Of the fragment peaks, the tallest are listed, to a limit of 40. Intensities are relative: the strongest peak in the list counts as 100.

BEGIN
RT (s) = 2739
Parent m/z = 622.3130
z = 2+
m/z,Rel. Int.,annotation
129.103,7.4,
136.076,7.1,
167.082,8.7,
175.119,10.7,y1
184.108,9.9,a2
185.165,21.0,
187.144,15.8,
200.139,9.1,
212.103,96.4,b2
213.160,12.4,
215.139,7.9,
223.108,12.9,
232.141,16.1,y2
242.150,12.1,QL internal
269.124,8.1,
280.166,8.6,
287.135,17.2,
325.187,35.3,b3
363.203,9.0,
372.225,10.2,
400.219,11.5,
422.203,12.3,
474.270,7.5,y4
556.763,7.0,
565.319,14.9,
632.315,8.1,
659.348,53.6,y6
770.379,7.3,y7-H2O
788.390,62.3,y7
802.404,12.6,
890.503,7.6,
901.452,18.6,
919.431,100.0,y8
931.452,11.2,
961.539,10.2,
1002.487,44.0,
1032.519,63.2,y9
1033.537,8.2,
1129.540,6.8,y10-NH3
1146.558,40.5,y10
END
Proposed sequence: PNIMEGQLEGR
Reliability: fairly high, 90%
Other candidates: none
Elemental formula: C51H86N16O18S | Error: +7.1 ppm | Bonds covered: 8 of 10 | Neutral mass: 1242.611 Da | Residues whose order the peaks leave open: G6-Q7, L8-E9

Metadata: The sample was sourced from Moorella thermoacetica ATCC 39073. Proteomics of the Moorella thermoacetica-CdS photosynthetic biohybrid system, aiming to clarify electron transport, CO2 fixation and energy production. Sample details: strain: ATCC 39073. Enzyme: trypsin. Mass spectrometer Orbitrap Fusion Lumos, fragmentation HCD.